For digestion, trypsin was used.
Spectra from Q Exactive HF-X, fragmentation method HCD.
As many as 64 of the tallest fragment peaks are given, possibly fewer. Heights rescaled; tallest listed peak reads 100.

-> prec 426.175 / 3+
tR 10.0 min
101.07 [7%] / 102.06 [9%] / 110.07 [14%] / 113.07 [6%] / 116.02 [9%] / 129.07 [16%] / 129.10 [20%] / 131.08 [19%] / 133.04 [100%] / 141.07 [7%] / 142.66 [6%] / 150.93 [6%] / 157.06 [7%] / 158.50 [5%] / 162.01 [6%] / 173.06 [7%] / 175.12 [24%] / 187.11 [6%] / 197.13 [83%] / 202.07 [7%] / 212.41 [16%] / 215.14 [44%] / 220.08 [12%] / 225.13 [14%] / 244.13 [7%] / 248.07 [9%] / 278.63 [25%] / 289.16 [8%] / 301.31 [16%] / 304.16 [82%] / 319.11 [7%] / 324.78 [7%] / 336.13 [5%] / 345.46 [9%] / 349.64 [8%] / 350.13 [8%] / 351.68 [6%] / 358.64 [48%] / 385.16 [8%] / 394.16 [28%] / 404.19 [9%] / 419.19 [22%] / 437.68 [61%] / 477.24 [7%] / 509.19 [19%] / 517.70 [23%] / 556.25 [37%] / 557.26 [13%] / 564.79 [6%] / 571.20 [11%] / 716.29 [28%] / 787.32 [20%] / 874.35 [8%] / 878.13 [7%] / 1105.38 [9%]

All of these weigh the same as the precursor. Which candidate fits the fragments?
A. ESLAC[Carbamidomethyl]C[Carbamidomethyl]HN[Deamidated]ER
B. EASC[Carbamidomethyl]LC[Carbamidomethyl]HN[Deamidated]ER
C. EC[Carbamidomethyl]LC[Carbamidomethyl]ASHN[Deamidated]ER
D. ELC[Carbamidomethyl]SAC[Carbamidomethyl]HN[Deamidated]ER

Answer: D
Matched b and y ion counts: 7 for A, 7 for B, 7 for C and 12 for D.

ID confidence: near certain, 99%
Labelled peaks: 102.06 a1+, 110.07 Imm-H, 133.04 Imm-C(cam), 175.12 y1+, 215.14 a2+, 220.08 internal C[Carbamidomethyl]S-CO, 225.13 b2-H2O+, 248.07 internal C[Carbamidomethyl]S, 278.63 y4++, 304.16 y2+, 319.11 internal C[Carbamidomethyl]SA, 345.46 y8+++, 349.64 y5-H2O++, 350.13 y5-NH3++, 358.64 y5++, 385.16 b3-H2O+, 394.16 y6++, 419.19 y3+, 437.68 y7++, 509.19 y8-NH3++, 517.70 y8++, 556.25 y4+, 716.29 y5+, 787.32 y6+, 874.35 y7+